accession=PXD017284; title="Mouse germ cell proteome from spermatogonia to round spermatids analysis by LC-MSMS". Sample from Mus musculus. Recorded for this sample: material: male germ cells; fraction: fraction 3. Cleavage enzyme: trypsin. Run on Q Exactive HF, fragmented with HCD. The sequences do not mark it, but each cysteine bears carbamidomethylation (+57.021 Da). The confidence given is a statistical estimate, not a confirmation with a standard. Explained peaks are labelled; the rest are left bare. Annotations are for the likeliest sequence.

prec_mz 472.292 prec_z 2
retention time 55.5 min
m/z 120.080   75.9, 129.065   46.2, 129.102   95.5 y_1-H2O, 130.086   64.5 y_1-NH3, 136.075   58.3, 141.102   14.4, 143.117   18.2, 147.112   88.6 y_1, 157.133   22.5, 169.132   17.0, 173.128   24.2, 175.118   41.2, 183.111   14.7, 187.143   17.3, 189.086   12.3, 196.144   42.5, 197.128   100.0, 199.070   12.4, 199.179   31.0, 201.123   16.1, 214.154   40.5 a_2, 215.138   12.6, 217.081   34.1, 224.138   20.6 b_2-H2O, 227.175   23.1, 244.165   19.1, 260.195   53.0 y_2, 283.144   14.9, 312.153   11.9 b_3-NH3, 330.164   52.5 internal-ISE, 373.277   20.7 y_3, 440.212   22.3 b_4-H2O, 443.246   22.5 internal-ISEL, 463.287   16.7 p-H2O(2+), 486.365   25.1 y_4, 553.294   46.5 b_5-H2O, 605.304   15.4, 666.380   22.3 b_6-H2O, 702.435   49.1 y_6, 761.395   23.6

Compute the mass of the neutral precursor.
It comes to 942.569 Da, via (m/z − 1.00728) × 2.

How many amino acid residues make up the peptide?
Number of residues: 8.

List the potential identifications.
1) QISELLLK (confidence 0.99)

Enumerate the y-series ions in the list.
y1, y2, y3, y4 and y6.

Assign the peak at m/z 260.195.
That peak, m/z 260.195, is y_2: the last 2 residues (LK), charge 1+.

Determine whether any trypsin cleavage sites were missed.
It has none.